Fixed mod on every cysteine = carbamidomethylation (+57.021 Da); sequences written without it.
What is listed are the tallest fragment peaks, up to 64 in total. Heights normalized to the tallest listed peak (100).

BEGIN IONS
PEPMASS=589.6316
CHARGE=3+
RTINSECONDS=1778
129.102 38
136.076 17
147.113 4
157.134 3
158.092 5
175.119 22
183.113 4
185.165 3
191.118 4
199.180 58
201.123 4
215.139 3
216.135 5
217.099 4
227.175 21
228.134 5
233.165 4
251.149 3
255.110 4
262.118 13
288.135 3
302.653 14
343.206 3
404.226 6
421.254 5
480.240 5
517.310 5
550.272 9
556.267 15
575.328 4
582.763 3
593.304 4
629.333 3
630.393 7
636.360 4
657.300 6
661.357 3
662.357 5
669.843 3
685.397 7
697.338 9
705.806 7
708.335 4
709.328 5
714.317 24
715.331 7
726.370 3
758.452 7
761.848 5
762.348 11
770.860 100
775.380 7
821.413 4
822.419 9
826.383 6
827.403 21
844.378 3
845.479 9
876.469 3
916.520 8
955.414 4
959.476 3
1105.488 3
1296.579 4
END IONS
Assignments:
175.119,y1+
550.272,y5+
697.338,y6+
826.383,y7+
556.267,y9++
657.300,y11++
714.317,y12++
770.860,y13++
827.403,y14++
227.175,b2+
158.092,y1-NH3+
705.806,y12-NH3++
761.848,y13-H2O++
762.348,y13-NH3++
199.180,a2+
228.134,int LN
262.118,int FN
Proposed peptide: IILNSDREEFGGFNR (high, 99%)
Modified residues: none
Chemical formula: C77H119N23O25
Calculated monoisotopic mass: 1765.8747 Da
Matched intensity: 56%
Backbone bonds with an ion: 9 of 14
Source protein: 1,4-alpha-glucan branching enzyme (EmuJ_000239850, A0A087W1Q2)
Location: 636-650
Precursor neutral mass: 1765.873 Da

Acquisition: The sample material stems from Echinococcus multilocularis. Recorded for this sample: material: metacestode vesicle tissue; method: nanoLC C18, Q Exactive, data-dependent label-free. The digesting enzyme was trypsin. Spectra were acquired by HCD fragmentation.